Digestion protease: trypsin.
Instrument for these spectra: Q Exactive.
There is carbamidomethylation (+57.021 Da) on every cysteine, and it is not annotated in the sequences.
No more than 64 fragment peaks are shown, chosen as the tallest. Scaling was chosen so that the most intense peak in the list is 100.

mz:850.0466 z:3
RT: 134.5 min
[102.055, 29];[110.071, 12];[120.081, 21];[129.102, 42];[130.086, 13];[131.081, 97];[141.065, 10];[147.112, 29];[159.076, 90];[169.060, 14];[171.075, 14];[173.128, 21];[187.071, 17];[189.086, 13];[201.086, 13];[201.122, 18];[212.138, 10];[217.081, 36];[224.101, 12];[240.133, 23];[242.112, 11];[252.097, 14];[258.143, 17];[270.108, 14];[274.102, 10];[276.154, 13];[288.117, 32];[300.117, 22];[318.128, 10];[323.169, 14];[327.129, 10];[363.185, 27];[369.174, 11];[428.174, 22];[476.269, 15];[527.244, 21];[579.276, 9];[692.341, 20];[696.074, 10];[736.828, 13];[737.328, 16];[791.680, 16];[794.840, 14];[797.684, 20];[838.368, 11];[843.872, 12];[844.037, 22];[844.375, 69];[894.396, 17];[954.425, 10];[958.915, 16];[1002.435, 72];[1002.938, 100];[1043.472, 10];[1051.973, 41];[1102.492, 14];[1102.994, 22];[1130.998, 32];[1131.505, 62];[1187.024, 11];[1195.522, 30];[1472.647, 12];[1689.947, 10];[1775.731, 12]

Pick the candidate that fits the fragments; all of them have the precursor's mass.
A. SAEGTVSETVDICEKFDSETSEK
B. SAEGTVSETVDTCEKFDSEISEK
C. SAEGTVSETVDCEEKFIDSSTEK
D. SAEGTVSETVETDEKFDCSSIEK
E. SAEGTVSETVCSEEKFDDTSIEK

Answer: B, SAEGTVSETVDTCEKFDSEISEK. The number of matched b and y ions is 15 for A, 17 for B, 14 for C, 14 for D and 15 for E.

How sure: very strong, 99%
Fragment annotation: imm E (102.055) | imm F (120.081) | y1-H2O (129.102) | y1-NH3 (130.086) | a2 (131.081) | b2-H2O (141.065) | y1 (147.112) | b2 (159.076) | int(EG-H2O) (169.060) | int(TV-CO) (173.128) | int(EG) (187.071) | int(SE-CO) (189.086) | int(AE) (201.086) | int(TV) (201.122) | int(SE) (217.081) | y2-H2O (258.143) | b3-H2O (270.108) | y2 (276.154) | b3 (288.117) | int(SET-H2O) (300.117) | int(SET) (318.128) | b4-H2O (327.129) | y3 (363.185) | b5-H2O (428.174) | y4 (476.269) | b6-H2O (527.244) | y6 (692.341) | y12^2 (736.828) | y12^2 13C (737.328) | y14^2 (843.872) | precursor-H2O^3 (844.037) | y15^2 (894.396) | y16^2 (958.915) | y17^2 (1002.435) | y17^2 13C (1002.938) | y18^2 (1051.973) | y19^2 (1102.492) | y19^2 13C (1102.994) | y20^2 (1130.998) | y20^2 13C (1131.505) | y21^2 (1195.522) | y12 (1472.647)